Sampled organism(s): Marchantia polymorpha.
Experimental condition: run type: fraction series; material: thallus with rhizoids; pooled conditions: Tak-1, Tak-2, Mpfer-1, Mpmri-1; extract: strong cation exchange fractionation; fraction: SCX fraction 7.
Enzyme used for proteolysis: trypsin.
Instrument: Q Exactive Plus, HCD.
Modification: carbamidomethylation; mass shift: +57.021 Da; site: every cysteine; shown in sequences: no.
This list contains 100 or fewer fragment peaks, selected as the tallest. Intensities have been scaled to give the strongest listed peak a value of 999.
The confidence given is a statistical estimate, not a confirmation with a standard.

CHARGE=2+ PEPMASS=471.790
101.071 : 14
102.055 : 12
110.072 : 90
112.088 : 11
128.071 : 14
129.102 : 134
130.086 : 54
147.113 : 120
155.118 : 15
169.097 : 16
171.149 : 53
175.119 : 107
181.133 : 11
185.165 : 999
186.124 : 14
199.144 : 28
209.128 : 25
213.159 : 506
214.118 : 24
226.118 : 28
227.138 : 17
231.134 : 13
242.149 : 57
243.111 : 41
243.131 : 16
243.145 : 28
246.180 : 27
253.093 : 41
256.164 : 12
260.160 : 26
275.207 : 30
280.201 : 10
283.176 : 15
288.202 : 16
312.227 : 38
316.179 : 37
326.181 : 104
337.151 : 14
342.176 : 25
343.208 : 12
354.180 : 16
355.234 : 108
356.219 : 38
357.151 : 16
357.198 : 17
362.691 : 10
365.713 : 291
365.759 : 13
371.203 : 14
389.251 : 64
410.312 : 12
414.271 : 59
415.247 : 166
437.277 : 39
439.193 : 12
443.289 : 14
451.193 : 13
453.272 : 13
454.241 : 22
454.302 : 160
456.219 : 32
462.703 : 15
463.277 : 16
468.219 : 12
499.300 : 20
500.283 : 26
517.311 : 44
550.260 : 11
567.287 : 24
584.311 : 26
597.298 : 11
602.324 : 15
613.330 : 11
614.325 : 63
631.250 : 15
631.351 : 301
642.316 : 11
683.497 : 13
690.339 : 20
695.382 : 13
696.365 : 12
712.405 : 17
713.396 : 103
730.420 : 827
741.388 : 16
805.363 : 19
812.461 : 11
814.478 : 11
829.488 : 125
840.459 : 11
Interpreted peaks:
m/z 147.113: y1
m/z 275.207: y2
m/z 389.251: y3
m/z 517.311: y4
m/z 631.351: y5
m/z 316.179: y5++
m/z 730.420: y6
m/z 365.713: y6++
m/z 829.488: y7
m/z 415.247: y7++
m/z 213.159: b2
m/z 312.227: b3
m/z 129.102: y1-H2O
m/z 130.086: y1-NH3
m/z 499.300: y4-H2O
m/z 500.283: y4-NH3
m/z 614.325: y5-NH3
m/z 713.396: y6-NH3
m/z 357.198: y6-NH3++
m/z 812.461: y7-NH3
m/z 185.165: a2
m/z 463.277: prec-NH3++
m/z 171.149: internal-VV-CO
m/z 186.124: internal-VN-CO
m/z 199.144: internal-VV
m/z 214.118: internal-VN
m/z 243.145: internal-NK
m/z 342.176: internal-VNQ
m/z 357.151: internal-NQN
m/z 371.203: internal-QNK
m/z 456.219: internal-VNQN
m/z 101.071: immonium Q
Peptide call: LVVNQNKK (99%)
Theoretical neutral mass: 941.5658 Da | Cleavages seen: 7 of 7 | Taxon: Marchantia polymorpha